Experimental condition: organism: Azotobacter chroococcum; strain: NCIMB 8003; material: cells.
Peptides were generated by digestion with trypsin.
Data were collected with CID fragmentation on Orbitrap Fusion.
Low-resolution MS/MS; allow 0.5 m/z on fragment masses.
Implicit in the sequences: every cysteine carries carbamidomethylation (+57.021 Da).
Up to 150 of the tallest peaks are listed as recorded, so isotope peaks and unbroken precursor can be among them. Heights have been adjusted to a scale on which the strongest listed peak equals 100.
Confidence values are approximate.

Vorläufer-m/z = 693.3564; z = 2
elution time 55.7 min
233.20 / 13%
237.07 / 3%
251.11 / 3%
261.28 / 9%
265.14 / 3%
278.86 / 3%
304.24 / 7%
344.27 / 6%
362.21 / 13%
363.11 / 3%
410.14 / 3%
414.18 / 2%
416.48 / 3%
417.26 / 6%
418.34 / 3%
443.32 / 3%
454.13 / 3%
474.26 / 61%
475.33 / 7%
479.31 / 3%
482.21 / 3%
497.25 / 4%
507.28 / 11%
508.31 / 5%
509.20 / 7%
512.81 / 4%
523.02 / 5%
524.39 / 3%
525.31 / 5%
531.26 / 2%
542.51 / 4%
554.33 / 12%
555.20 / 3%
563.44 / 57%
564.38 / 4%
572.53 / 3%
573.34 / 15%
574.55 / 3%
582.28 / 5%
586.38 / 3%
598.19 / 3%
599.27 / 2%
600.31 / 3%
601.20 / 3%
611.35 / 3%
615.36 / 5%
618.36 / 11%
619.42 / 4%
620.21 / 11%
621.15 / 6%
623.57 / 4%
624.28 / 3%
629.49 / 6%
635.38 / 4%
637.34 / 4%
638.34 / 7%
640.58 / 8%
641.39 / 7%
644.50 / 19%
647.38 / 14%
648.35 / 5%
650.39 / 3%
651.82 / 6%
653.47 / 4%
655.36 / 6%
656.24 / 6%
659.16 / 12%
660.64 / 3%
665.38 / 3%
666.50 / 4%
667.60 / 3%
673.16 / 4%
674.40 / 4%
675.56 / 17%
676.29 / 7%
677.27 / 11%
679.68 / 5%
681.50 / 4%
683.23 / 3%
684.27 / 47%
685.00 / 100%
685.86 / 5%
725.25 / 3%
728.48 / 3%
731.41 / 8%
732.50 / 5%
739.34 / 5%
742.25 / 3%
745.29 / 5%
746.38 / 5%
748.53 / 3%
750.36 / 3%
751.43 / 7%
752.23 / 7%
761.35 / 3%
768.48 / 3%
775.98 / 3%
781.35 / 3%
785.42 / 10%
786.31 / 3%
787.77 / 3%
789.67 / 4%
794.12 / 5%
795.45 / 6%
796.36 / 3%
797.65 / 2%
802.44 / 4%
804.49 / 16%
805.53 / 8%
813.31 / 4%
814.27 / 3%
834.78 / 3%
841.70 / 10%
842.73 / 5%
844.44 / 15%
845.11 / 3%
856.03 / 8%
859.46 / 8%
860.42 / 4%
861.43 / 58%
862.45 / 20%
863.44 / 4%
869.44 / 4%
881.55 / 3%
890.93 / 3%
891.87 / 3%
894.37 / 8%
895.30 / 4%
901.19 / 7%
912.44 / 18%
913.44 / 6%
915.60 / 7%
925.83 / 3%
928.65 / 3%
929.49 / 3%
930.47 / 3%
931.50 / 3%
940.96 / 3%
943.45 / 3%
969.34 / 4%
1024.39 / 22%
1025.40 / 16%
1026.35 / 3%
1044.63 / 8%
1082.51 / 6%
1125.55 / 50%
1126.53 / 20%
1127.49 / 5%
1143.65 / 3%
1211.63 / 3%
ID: FITYGCAVGLER (0.99)
PTMs: only the fixed ones; Formula: C62H96N16O18S; Calculated mass: 1384.6809 Da; Precursor error: +12.5 ppm; Share of listed intensity explained: 49%; Order not shown by the fragments: F1-I2
Ions assigned: a2+ at 233.20, b2+ at 261.28, y2+ at 304.24, b3-H2O+ at 344.27, b3+ at 362.21, b3+ isotope at 363.11, y3+ at 417.26, y4+ at 474.26, y4+ isotope at 475.33, a4+ at 497.25, b4-H2O+ at 507.28, b4+ at 525.31, a5+ at 554.33, y10++ at 563.44, y5+ at 573.34, b5+ at 582.28, y6+ at 644.50, prec-H2O++ at 684.27, b6+ at 742.25, a7+ at 785.42, y7+ at 804.49, y7+ isotope at 805.53, b7+ at 813.31, b7+ isotope at 814.27, y8-NH3+ at 844.44, y8+ at 861.43, y8+ isotope at 862.45, b8-H2O+ at 894.37, b8-H2O+ isotope at 895.30, b8+ at 912.44, b8+ isotope at 913.44, y9+ at 1024.39, y9+ isotope at 1025.40, b10+ at 1082.51, y10+ at 1125.55, y10+ isotope at 1126.53, b11+ at 1211.63